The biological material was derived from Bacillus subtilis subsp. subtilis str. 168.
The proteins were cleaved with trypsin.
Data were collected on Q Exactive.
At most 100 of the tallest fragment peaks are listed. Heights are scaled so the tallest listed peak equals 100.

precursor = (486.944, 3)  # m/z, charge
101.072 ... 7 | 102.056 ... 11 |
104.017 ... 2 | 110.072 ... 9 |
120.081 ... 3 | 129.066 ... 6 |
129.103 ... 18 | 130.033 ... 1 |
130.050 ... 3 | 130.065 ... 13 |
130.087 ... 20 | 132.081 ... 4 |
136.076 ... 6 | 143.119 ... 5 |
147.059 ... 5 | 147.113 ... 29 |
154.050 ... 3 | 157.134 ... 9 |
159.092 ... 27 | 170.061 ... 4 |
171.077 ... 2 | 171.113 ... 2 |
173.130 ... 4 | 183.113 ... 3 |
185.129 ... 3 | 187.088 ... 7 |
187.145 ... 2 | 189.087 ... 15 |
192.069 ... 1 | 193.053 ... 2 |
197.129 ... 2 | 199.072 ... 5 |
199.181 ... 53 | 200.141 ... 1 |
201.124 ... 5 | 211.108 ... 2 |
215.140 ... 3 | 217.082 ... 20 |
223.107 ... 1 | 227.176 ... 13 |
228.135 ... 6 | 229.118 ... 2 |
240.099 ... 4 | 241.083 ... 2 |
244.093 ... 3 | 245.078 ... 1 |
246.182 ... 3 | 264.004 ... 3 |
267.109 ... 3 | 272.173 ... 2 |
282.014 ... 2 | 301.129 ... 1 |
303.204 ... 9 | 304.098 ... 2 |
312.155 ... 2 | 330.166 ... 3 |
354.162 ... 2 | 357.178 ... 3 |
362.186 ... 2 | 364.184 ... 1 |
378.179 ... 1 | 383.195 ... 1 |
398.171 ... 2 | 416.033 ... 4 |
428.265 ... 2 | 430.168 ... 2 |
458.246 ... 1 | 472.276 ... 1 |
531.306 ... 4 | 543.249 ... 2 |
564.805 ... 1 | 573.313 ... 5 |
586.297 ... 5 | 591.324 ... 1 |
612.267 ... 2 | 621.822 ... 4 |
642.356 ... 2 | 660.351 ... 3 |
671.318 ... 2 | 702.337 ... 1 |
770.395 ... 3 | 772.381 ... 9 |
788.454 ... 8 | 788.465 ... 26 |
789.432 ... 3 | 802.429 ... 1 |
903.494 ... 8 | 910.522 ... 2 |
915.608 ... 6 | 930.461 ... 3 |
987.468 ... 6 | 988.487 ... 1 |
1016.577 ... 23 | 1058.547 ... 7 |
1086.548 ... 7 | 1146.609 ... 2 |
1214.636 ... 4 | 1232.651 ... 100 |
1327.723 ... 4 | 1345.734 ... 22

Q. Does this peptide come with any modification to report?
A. The answer is no.

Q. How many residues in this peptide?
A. 13 residues long.

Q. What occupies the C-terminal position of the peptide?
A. Lysine (K).

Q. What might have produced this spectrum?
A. LLSELDTRVEGVK
ID confidence: almost certain

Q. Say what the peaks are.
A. 102.056 = E immonium; 129.103 = y1-H2O; 130.087 = y1-NH3; 147.113 = y1; 173.130 = int(LS-CO); 183.113 = int(LS-H2O); 189.087 = int(SE-CO); 199.072 = int(SE-H2O); 199.181 = a2; 201.124 = int(LS); 217.082 = int(SE); 227.176 = b2; 229.118 = int(LD); 246.182 = y2; 303.204 = y3; 312.155 = int(LSE-H2O); 330.166 = int(LSE); 564.805 = y10-NH3++; 573.313 = y10++; 788.465 = y7; 903.494 = y8; 1016.577 = y9; 1214.636 = y11-H2O; 1232.651 = y11; 1327.723 = y12-H2O; 1345.734 = y12

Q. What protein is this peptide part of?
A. Threonylcarbamoyladenosine tRNA methylthiotransferase MtaB (mtaB, P54462), residues 214 to 226.

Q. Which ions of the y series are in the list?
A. y1, y2, y3, y7, y8, y9, y10, y11 and y12.